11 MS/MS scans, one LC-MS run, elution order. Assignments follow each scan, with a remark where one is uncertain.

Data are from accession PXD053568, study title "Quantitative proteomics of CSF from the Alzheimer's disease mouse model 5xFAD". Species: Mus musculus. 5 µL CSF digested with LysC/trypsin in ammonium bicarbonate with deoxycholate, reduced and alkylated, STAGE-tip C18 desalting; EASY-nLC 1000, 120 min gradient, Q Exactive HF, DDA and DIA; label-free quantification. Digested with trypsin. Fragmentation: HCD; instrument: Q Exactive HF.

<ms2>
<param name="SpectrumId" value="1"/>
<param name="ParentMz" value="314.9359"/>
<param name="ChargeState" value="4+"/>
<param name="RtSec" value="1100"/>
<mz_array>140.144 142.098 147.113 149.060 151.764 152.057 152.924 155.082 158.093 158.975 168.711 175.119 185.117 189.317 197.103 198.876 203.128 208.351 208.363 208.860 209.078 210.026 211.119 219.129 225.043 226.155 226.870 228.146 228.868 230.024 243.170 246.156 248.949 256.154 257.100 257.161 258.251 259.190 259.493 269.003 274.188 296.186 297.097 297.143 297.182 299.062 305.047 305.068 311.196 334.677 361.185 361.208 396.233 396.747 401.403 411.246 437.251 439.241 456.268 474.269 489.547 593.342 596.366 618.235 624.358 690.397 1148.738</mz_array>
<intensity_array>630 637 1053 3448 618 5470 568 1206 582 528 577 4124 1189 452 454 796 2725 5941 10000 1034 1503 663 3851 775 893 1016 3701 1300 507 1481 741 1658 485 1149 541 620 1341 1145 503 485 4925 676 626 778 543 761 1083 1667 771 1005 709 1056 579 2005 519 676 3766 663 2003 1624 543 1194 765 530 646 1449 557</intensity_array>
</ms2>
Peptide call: ARPNKPGVYVR [99%]
Modified residues: none; Theoretical neutral mass: 1255.7149 Da; Precursor mass error: -0.4 ppm; Species: Mus musculus; Cleavage: one end was not made by the enzyme
Fragment ions:
- y1, 175.119
- y2, 274.188
- y3, 437.251
- y3(2+), 219.129
- y5, 593.342
- y6, 690.397
- b2, 228.146
- b4, 439.241
- b7(2+), 361.208
- y1-17, 158.093
- y2-17, 257.161
- b2-17, 211.119
- a4, 411.246

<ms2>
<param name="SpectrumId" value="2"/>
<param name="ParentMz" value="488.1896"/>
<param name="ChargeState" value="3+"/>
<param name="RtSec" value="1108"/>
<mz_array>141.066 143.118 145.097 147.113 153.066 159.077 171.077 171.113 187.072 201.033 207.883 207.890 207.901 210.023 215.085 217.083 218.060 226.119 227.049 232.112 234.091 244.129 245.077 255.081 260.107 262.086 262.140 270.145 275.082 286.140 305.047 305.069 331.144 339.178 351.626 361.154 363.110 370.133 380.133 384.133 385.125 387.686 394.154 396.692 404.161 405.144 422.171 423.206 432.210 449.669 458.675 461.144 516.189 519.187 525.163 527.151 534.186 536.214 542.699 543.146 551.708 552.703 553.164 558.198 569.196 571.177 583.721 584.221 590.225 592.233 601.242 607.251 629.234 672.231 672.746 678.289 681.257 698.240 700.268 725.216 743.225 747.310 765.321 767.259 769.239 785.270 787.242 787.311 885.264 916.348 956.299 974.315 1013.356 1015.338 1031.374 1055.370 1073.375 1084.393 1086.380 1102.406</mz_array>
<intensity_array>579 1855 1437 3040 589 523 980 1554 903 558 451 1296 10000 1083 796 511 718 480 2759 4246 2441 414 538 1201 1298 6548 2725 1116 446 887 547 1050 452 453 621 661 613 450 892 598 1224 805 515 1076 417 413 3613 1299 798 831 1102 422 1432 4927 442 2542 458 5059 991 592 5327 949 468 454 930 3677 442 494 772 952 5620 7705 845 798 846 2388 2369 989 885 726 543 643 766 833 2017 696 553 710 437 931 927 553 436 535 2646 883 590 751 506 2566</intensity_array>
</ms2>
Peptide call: TC[+57.0215]VADESAANC[+57.0215]DK with a sodium ion in place of a proton (+21.982 Da); the site is not settled [90%]
Species: Mus musculus
Fragment ions:
- y1, 147.113
- y2, 262.140
- y3, 422.171
- y4, 536.214
- y5, 607.251
- y6, 678.289
- y7, 765.321
- y8, 916.348
- y8(2+), 458.675
- y9, 1031.374
- y9(2+), 516.189
- y10, 1102.406
- y10(2+), 551.708
- y11(2+), 601.242
- y12(2+), 681.257
- b2, 262.086
- b3, 361.154
- b6, 698.240
- b7, 785.270
- y2-18, 244.129
- y3-18, 404.161
- y3-17, 405.144
- y4-17, 519.187
- y5-17, 590.225
- y7-18, 747.310
- y8-18(2+), 449.669
- y9-18, 1013.356
- y10-18, 1084.393
- y10-18(2+), 542.699
- y11-18(2+), 592.233
- y12-17(2+), 672.746
- b7-18, 767.259
- a2, 234.091
- int. SA-18, 141.066
- int. VA-28, 143.118
- int. SA, 159.077
- int. VA, 171.113
- int. AD, 187.072
- int. C[+57.0215]V-28, 232.112
- int. C[+57.0215]V, 260.107
- int. NC[+57.0215], 275.082
- int. VAD, 286.140
- int. C[+57.0215]VA, 331.144
- int. ANC[+57.0215]D, 461.144

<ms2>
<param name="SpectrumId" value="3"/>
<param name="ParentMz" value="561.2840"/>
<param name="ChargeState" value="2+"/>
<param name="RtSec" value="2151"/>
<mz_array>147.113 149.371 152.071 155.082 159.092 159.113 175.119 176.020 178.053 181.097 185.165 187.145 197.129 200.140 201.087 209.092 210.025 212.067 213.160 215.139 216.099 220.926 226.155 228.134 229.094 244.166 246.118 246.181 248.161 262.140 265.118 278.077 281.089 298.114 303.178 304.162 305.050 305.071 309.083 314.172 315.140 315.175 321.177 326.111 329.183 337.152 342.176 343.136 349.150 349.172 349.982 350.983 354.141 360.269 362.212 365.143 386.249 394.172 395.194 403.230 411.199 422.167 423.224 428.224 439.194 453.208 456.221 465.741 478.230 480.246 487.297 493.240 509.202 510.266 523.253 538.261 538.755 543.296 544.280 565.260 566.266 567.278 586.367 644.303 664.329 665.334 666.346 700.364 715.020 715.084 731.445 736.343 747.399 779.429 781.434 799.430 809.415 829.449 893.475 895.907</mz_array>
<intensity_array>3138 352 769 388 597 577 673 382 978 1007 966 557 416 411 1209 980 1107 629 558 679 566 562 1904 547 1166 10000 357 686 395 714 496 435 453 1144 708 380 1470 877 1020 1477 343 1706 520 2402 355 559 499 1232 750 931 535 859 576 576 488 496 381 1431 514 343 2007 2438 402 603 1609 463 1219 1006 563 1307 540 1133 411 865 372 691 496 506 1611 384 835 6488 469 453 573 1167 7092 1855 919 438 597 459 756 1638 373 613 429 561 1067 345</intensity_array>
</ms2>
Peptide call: no confident match

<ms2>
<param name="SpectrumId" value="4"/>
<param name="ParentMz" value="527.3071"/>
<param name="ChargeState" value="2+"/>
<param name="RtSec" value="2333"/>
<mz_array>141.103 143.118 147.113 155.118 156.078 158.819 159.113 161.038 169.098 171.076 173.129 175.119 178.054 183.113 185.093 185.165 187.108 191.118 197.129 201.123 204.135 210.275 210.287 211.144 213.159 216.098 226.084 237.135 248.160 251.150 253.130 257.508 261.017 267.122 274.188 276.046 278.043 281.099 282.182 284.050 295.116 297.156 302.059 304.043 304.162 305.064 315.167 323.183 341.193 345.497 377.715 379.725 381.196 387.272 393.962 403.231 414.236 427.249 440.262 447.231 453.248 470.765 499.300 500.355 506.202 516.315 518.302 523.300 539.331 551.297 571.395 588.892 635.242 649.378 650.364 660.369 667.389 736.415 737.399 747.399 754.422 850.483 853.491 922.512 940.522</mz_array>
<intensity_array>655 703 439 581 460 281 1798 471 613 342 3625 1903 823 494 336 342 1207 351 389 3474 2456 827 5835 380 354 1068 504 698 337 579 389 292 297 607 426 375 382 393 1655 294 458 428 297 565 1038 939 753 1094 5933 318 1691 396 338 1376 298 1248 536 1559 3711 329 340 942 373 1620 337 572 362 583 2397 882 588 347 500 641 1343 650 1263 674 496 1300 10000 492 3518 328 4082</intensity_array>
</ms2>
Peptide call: LSVSQVVHK[+57.0215] [75%]
Fragment ions:
- y1, 204.135
- y2, 341.193
- y3, 440.262
- y4, 539.331
- y5, 667.389
- y6, 754.422
- y6(2+), 377.715
- y7, 853.491
- y7(2+), 427.249
- y8, 940.522
- y8(2+), 470.765
- b2, 201.123
- b8, 850.483
- y1-17, 187.108
- y2-18, 323.183
- y5-17, 650.364
- y6-18, 736.415
- y6-17, 737.399
- y8-18, 922.512
- b2-18, 183.113
- b3-18, 282.182
- a2, 173.129
- parent-18(2+), 518.302
- int. SQ, 216.098
- int. VH, 237.135
- int. VSQ-18, 297.156
- int. VSQ, 315.167
- int. VSQV, 414.236

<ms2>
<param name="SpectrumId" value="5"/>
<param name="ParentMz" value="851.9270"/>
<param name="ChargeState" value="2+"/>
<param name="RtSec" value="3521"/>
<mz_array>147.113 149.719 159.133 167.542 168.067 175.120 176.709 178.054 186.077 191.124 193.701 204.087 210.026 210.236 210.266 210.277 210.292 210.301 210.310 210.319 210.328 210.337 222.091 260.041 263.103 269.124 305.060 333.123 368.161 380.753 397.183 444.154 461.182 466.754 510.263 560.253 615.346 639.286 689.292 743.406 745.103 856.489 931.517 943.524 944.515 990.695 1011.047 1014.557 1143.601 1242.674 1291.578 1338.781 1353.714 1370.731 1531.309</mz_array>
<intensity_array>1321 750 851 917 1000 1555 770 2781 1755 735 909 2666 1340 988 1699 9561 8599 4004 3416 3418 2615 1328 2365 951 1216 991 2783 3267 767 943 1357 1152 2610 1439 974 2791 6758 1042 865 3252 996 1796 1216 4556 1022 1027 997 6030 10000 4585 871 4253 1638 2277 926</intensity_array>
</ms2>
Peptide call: [+57.0215]-M[+15.9949]QQVEASLQPETLR [65%]
Fragment ions:
- y1, 175.120
- y5, 615.346
- y6, 743.406
- y7, 856.489
- y8, 943.524
- y9, 1014.557
- y10, 1143.601
- y11, 1242.674
- y12, 1370.731
- b2, 333.123
- b3, 461.182
- b4, 560.253
- b5, 689.292
- y12-17, 1353.714
- b2-64, 269.124
- b3-64, 397.183
- b3-17, 444.154

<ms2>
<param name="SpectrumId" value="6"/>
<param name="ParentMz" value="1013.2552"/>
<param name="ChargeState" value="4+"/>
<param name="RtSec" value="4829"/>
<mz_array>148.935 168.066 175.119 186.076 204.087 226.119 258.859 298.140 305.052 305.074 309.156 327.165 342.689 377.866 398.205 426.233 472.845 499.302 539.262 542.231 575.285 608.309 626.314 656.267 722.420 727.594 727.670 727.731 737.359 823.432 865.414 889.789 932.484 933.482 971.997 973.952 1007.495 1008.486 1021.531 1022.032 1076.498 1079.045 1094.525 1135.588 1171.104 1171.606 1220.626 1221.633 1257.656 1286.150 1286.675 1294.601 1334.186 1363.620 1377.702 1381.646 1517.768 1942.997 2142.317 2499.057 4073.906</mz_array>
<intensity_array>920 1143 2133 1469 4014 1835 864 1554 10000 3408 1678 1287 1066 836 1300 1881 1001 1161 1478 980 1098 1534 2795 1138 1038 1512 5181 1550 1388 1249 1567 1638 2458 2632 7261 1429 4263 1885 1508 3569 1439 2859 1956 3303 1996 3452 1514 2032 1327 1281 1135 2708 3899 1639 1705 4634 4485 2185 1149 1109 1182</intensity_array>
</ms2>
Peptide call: NSVLGHEQAASAESPGATALDVPAEKPEASGPQELYTGLR via the M+2 peak [90%]
Modified residues: none; Theoretical neutral mass: 4046.9821 Da; Species: Mus musculus
Fragment ions:
- y1, 175.119
- y6, 722.420
- y7(2+), 426.233
- y11, 1220.626
- y14, 1517.768
- y15(2+), 823.432
- y18, 1942.997
- y18(2+), 971.997
- y19(2+), 1021.531
- y20(2+), 1079.045
- y21(2+), 1135.588
- y22(2+), 1171.104
- y23(2+), 1221.633
- y26(2+), 1334.186
- y26(3+), 889.789
- y27(2+), 1377.702
- b6, 608.309
- b7, 737.359
- b8, 865.414
- b10, 1007.495
- b11, 1094.525
- b13, 1294.601
- b14, 1381.646
- b14-18, 1363.620
- parent-17(4+), 1008.486
- int. PQ, 226.119
- int. PAE, 298.140
- int. PGAT, 327.165
- int. PGATA, 398.205
- y19(2+) 13C, 1022.032
- y22(2+) 13C, 1171.606

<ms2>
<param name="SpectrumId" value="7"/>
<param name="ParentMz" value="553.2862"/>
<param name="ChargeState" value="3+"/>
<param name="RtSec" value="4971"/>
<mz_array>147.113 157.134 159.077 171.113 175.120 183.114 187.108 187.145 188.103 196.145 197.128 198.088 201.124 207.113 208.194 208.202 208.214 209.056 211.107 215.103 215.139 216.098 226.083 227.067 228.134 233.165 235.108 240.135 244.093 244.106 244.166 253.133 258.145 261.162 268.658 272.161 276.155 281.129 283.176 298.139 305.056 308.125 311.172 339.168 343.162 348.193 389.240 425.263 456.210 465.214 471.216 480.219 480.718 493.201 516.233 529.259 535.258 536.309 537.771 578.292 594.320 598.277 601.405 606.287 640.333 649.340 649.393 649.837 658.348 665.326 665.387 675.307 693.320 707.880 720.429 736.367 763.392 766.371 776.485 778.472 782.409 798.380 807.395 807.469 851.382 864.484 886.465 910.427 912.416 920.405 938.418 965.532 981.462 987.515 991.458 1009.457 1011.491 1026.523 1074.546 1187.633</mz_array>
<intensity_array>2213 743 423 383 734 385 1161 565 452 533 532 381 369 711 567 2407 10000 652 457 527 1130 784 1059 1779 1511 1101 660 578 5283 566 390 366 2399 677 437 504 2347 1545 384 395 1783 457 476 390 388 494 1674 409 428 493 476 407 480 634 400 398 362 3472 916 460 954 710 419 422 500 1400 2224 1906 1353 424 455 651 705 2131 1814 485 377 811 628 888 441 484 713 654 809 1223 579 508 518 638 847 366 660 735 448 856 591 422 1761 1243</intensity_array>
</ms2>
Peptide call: no reliable match

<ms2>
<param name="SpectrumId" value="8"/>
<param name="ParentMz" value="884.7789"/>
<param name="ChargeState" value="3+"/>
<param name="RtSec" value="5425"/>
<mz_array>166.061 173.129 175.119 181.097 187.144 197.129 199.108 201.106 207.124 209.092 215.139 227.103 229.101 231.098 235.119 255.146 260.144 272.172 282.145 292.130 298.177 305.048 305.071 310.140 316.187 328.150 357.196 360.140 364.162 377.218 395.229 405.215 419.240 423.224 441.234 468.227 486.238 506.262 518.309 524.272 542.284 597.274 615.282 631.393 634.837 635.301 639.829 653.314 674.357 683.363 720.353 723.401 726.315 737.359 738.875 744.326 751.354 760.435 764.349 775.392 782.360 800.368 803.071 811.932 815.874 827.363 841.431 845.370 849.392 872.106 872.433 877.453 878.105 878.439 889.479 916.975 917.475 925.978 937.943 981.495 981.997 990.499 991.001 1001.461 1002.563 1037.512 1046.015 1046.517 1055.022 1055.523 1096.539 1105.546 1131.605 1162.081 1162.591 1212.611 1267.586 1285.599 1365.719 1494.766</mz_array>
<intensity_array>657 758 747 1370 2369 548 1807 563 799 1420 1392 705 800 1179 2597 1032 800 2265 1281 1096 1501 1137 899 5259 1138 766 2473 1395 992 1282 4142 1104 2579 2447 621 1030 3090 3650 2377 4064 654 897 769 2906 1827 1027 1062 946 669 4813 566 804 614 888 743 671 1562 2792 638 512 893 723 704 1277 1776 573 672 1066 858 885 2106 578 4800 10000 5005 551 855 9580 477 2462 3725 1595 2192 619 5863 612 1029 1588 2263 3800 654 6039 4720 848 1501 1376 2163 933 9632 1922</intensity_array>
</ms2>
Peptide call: EPTLTEEPMKEPHEIEEIVFPR via the M+2 peak [99%]
Modified residues: none; Theoretical neutral mass: 2649.2996 Da; Species: Mus musculus
Fragment ions:
- y1, 175.119
- y2, 272.172
- y3, 419.240
- y4, 518.309
- y5, 631.393
- y6, 760.435
- y7, 889.479
- y8, 1002.563
- y9, 1131.605
- y10(2+), 634.837
- y11, 1365.719
- y11(2+), 683.363
- y12, 1494.766
- y13(2+), 811.932
- y14(2+), 877.453
- y15(2+), 925.978
- y16(2+), 990.499
- y17(2+), 1055.022
- y18(2+), 1105.546
- y19(2+), 1162.081
- y20(2+), 1212.611
- b2, 227.103
- b3, 328.150
- b4, 441.234
- b5, 542.284
- b7, 800.368
- b11, 1285.599
- y2-17, 255.146
- y11-18(2+), 674.357
- y12-18(2+), 738.875
- y15-18(2+), 916.975
- y16-18(2+), 981.495
- y17-18(2+), 1046.015
- y17-17(2+), 1046.517
- y18-18(2+), 1096.539
- b2-18, 209.092
- b3-18, 310.140
- b4-18, 423.224
- b5-18, 524.272
- b6-18, 653.314
- b7-18, 782.360
- b11-18, 1267.586
- b13-18(2+), 751.354
- b14-18(2+), 815.874
- b17-18(2+), 1001.461
- a2, 199.108
- parent-18(3+), 878.105
- parent-17(3+), 878.439
- int. TL-28, 187.144
- int. TL-18, 197.129
- int. PM-28, 201.106
- int. PH-28, 207.124
- int. TL, 215.139
- int. PM, 229.101
- int. TE, 231.098
- int. PH, 235.119
- int. MK, 260.144
- int. TLT-18, 298.177
- int. TLT, 316.187
- int. PMK, 357.196
- int. TEE, 360.140
- int. EPH, 364.162
- int. EPMK, 486.238
- int. PMKEPH, 720.353
- y15-18(2+) 13C, 917.475
- y16-18(2+) 13C, 981.997
- y16(2+) 13C, 991.001
- y17(2+) 13C, 1055.523
- y19(2+) 13C, 1162.591

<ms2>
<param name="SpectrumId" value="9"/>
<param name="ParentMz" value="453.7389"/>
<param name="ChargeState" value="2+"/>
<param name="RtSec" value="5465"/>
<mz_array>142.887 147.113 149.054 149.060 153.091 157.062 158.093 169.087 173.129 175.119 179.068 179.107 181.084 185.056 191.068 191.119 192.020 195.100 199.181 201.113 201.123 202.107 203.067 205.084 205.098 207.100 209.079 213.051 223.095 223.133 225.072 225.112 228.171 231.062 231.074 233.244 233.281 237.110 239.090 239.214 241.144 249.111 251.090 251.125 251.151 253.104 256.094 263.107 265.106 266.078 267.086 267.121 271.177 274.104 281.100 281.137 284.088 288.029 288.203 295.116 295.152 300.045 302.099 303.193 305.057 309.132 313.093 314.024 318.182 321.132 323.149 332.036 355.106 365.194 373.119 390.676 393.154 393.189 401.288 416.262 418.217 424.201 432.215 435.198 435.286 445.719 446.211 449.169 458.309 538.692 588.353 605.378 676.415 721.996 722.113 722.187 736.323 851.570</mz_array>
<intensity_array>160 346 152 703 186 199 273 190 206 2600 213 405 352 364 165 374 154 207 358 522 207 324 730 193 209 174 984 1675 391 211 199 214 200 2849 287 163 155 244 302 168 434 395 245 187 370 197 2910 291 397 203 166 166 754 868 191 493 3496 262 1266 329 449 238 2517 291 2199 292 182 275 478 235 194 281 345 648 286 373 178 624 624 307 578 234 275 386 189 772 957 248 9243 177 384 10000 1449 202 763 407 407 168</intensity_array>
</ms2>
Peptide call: [+27.9949]-DSAFGLLR [75%]; DS[+27.9949]AFGLLR [10%]
Species: Mus musculus
Fragment ions for the first candidate:
- y1, 175.119
- y2, 288.203
- y3, 401.288
- y4, 458.309
- y5, 605.378
- y5(2+), 303.193
- y6, 676.415
- b2, 231.062
- b3, 302.099
- b4, 449.169
- y1-17, 158.093
- y2-17, 271.177
- y5-17, 588.353
- b2-18, 213.051
- b3-18, 284.088
- a2, 203.067
- a3, 274.104
- int. FG, 205.098
- int. FGL, 318.182

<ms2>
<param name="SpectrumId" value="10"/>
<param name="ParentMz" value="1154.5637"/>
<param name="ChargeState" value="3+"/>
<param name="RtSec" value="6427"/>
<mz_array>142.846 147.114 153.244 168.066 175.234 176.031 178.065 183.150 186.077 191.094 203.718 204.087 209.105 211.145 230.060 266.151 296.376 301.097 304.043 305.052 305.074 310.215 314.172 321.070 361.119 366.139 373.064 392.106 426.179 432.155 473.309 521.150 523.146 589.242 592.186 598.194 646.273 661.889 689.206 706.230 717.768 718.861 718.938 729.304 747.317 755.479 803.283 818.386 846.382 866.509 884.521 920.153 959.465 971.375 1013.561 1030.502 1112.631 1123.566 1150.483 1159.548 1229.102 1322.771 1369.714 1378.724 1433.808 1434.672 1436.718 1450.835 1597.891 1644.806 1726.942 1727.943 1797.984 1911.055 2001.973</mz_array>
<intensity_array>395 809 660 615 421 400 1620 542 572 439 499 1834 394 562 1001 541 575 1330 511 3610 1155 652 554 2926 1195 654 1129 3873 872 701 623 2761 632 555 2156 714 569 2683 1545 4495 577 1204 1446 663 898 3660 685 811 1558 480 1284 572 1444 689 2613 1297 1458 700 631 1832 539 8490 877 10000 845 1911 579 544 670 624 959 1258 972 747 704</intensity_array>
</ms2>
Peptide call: C[+57.0215]C[+57.0215]AEANPPAC[+57.0215]YGTVLAEFQPLVEEPK[+57.0215]NLVK [75%]
Fragment ions:
- y1, 147.114
- y4, 473.309
- y6, 755.479
- y7, 884.521
- y8, 1013.561
- y9, 1112.631
- y11, 1322.771
- y11(2+), 661.889
- y12, 1450.835
- y13, 1597.891
- y14, 1726.942
- y15, 1797.984
- y16, 1911.055
- y24(2+), 1378.724
- b2, 321.070
- b3, 392.106
- b4, 521.150
- b5, 592.186
- b6, 706.230
- b7, 803.283
- b9, 971.375
- y7-18, 866.509
- y12-17, 1433.808
- y24-18(2+), 1369.714
- b6-17, 689.206
- int. PL-28, 183.150
- int. PL, 211.145
- int. PPA, 266.151
- int. PLV, 310.215
- int. LAE, 314.172
- int. C[+57.0215]AE, 361.119
- int. PPAC[+57.0215], 426.179
- int. C[+57.0215]AEA, 432.155
- int. PPAC[+57.0215]Y, 589.242
- y14 13C, 1727.943

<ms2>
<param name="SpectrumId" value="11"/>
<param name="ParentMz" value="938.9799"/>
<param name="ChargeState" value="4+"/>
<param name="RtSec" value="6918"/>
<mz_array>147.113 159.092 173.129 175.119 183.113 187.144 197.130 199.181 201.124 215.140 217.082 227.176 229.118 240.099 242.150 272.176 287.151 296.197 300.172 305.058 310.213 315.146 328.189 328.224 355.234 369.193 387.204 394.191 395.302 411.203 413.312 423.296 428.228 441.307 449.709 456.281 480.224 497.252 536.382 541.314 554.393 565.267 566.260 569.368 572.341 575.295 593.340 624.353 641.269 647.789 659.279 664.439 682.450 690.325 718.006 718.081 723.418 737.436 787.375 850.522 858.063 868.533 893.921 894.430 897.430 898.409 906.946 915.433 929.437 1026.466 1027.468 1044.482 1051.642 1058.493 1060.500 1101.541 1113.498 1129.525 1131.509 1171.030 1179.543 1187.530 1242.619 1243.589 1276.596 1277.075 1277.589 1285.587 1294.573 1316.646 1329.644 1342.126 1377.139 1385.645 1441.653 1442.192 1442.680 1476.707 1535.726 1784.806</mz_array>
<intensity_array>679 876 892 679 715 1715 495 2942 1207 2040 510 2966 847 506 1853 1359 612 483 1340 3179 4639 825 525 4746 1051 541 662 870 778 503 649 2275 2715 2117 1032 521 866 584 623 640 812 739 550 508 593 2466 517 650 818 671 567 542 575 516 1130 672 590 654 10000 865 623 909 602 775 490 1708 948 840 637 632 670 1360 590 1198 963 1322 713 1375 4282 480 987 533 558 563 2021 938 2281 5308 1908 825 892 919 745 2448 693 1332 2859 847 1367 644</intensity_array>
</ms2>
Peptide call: ILTILQWLSLPDNERPSVYAFYSEQPDFSGHK via the M+2 peak [99%]
Modified residues: none; Theoretical neutral mass: 3749.8730 Da; Species: Mus musculus
Fragment ions:
- y1, 147.113
- y4, 428.228
- y5, 575.295
- y6, 690.325
- y7, 787.375
- y7(2+), 394.191
- y8, 915.433
- y9, 1044.482
- y10, 1131.509
- y10(2+), 566.260
- y11, 1294.573
- y11(2+), 647.789
- y12, 1441.653
- y20(2+), 1179.543
- y22(2+), 1285.587
- y23(2+), 1342.126
- y24(2+), 1385.645
- y25(2+), 1442.192
- b2, 227.176
- b3, 328.224
- b4, 441.307
- b5, 554.393
- b6, 682.450
- b7, 868.533
- y4-17, 411.203
- y8-18, 897.430
- y8-17, 898.409
- y8-17(2+), 449.709
- y9-18, 1026.466
- y10-18, 1113.498
- y20-17(2+), 1171.030
- y22-17(2+), 1277.075
- y24-17(2+), 1377.139
- b3-18, 310.213
- b4-18, 423.296
- b5-18, 536.382
- b6-18, 664.439
- b7-18, 850.522
- a2, 199.181
- a4, 413.312
- int. LS-28, 173.129
- int. LS-18, 183.113
- int. LT-28, 187.144
- int. LT-18, 197.130
- int. LS, 201.124
- int. LT, 215.140
- int. SE, 217.082
- int. LQ, 242.150
- int. WL-28, 272.176
- int. QW-28, 287.151
- int. WL, 300.172
- int. QW, 315.146
- int. ILQ, 355.234
- int. WLS-18, 369.193
- int. WLS, 387.204
- int. TILQ, 456.281
- int. ILQW, 541.314
- int. PDFSGH, 641.269
- Imm-W, 159.092
- y9-18 13C, 1027.468